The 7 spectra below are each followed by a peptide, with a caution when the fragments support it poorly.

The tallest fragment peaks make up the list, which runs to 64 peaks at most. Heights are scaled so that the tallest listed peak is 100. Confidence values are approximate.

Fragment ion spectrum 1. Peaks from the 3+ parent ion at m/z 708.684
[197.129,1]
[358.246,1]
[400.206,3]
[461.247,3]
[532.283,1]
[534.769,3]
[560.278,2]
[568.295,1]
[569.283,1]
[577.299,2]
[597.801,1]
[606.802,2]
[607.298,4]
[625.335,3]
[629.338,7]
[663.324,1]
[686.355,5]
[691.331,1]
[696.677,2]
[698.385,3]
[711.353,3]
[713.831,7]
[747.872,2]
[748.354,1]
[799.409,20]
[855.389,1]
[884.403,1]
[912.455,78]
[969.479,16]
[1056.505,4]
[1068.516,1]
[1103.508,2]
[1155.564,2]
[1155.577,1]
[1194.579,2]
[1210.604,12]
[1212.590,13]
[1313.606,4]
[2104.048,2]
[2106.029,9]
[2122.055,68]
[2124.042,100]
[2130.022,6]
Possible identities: no reliable match

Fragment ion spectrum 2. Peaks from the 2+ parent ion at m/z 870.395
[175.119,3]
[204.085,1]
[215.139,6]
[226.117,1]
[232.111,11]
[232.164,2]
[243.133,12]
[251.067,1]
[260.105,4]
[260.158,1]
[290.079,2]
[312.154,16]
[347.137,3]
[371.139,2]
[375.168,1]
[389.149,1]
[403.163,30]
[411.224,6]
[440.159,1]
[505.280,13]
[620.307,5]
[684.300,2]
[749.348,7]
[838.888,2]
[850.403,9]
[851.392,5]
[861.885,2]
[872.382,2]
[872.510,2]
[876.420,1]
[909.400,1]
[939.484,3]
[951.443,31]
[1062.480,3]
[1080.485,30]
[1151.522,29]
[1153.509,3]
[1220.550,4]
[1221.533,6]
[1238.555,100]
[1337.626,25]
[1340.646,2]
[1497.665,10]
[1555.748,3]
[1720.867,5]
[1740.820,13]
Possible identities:
1. IEC[Carbamidomethyl]VSAETTEDC[Propionamide]IAK [70%]
Peak labels: 505.280 (y4); 620.307 (y5); 749.348 (y6); 850.403 (y7); 951.443 (y8); 1080.485 (y9); 1151.522 (y10); 1238.555 (y11); 1337.626 (y12); 1497.665 (y13); 243.133 (b2); 403.163 (b3); 1062.480 (y9-H2O); 1220.550 (y11-H2O); 1221.533 (y11-NH3); 872.382 (b8-H2O); 215.139 (a2); 375.168 (a3); 861.885 (parent-NH3 2+); 232.111 (int(C[Carbamidomethyl]V-CO)); 260.105 (int(C[Carbamidomethyl]V)); 290.079 (int(EC[Carbamidomethyl])); 347.137 (int(C[Carbamidomethyl]VS)); 371.139 (int(EC[Carbamidomethyl]V-H2O)); 389.149 (int(EC[Carbamidomethyl]V))

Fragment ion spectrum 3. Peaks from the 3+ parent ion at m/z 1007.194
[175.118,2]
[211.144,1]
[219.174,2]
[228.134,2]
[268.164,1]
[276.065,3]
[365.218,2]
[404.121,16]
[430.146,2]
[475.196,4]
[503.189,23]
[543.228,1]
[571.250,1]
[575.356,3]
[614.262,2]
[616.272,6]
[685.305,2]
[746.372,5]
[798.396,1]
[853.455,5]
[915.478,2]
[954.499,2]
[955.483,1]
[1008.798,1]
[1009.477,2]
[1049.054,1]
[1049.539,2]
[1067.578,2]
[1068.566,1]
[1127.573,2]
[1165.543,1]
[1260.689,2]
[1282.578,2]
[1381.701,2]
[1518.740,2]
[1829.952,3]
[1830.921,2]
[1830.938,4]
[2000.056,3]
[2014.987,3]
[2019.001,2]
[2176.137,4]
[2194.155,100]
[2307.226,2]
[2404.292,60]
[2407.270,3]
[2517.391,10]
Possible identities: unknown

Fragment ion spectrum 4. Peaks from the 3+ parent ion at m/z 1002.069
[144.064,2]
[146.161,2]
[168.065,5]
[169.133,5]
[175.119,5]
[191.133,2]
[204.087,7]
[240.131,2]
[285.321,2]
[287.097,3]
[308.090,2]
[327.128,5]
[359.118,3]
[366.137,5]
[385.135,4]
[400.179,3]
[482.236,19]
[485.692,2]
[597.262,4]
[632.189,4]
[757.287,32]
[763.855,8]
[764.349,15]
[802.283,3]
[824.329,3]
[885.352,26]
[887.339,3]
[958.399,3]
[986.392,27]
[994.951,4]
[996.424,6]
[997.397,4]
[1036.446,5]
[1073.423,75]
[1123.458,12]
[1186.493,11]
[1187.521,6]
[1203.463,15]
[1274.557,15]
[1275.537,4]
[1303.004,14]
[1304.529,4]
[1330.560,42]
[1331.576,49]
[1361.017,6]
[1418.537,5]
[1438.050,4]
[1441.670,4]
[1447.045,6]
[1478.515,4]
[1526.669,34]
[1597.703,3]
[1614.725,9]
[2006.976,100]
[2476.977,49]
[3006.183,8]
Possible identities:
1. LGNNEAC[Carbamidomethyl]SSC[Carbamidomethyl]HC[Carbamidomethyl]SPVGSLSTQ[Deamidated]C[Carbamidomethyl]DSYGR [40%]
Peak labels: 175.119 (y1); 482.236 (y4); 597.262 (y5); 757.287 (y6); 1187.521 (y10); 1274.557 (y11); 1331.576 (y12); 764.349 (y14 2+); 1614.725 (y15); 1123.458 (y20 2+); 1203.463 (y21 2+); 2476.977 (y22); 485.692 (y8-NH3 2+); 1597.703 (y15-NH3)

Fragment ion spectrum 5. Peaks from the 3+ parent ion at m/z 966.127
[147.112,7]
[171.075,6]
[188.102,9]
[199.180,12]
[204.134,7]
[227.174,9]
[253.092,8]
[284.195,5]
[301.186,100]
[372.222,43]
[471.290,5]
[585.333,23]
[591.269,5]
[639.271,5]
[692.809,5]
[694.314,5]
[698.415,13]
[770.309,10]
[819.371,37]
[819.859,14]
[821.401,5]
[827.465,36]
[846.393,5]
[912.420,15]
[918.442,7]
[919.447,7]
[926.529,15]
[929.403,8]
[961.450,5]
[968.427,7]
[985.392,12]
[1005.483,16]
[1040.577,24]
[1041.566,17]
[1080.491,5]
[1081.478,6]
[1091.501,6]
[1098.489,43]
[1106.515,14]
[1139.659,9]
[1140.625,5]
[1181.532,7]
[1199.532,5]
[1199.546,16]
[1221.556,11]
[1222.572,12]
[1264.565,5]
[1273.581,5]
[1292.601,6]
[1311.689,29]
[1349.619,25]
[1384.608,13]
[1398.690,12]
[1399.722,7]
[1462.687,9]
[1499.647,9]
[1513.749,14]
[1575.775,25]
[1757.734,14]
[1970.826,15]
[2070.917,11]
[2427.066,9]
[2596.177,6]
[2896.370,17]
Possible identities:
1. N[Deamidated]HKEEMSQLTGQNSGDVNVEINVAPGK [98%]
Calculated monoisotopic mass: 2895.3669 Da
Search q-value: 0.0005
Peak labels: 147.112 (y1); 204.134 (y2); 301.186 (y3); 372.222 (y4); 471.290 (y5); 585.333 (y6); 698.415 (y7); 827.465 (y8); 926.529 (y9); 1040.577 (y10); 1311.689 (y13); 253.092 (b2); 639.271 (b5); 770.309 (b6); 985.392 (b8); 1098.489 (b9); 1199.532 (b10); 1384.608 (b12); 692.809 (b12 2+); 1757.734 (b16); 1970.826 (b18); 2596.177 (b24); 1181.532 (b10-H2O); 591.269 (b10-H2O 2+); 2896.370 (parent)

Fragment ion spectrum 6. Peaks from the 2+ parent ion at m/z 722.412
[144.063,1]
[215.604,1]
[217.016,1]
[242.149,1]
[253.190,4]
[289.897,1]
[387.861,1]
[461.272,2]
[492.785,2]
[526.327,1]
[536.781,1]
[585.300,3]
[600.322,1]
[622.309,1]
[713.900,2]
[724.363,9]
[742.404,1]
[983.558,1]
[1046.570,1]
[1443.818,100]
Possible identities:
1. LK[Dimethyl]QQSELQSQVK [40%]
Peak labels: 461.272 (y4); 526.327 (b4); 742.404 (b6); 983.558 (b8); 253.190 (b2-NH3); 713.900 (parent-NH3 2+); 1443.818 (parent)

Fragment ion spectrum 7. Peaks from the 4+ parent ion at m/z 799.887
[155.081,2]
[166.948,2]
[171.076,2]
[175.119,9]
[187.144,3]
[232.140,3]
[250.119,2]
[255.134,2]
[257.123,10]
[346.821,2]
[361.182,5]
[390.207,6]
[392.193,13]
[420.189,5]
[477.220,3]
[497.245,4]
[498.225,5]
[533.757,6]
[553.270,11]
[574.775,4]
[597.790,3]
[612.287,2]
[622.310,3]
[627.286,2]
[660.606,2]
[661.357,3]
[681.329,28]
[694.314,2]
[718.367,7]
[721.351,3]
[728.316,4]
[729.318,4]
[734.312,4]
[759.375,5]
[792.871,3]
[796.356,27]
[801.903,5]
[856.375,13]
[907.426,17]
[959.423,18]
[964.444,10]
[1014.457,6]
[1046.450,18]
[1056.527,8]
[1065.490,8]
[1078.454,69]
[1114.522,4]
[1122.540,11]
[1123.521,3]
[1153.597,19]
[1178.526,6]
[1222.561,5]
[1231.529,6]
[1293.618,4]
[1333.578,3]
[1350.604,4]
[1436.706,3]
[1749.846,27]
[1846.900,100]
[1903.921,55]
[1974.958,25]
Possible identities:
1. GAP[Oxidation]GEKGEGGPP[Oxidation]GVAGPP[Oxidation]GGSGPAGPP[Oxidation]GP[Oxidation]QGVKGER [35%]
Peak labels: 175.119 (y1); 361.182 (y3); 1056.527 (y10); 1153.597 (y11); 718.367 (y15 2+); 1749.846 (y19); 1846.900 (y20); 1903.921 (y21); 1974.958 (y22); 1122.540 (y25 2+); 856.375 (b10); 477.220 (b11 2+); 1222.561 (b14); 1293.618 (b15); 1350.604 (b16); 1333.578 (b16-NH3); 155.081 (int(GP)); 171.076 (int(P[Oxidation]G))

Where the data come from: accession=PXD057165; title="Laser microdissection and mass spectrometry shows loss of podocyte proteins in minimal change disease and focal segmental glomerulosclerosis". Organism: Homo sapiens. The digestion used trypsin. Instrument of acquisition: Q Exactive.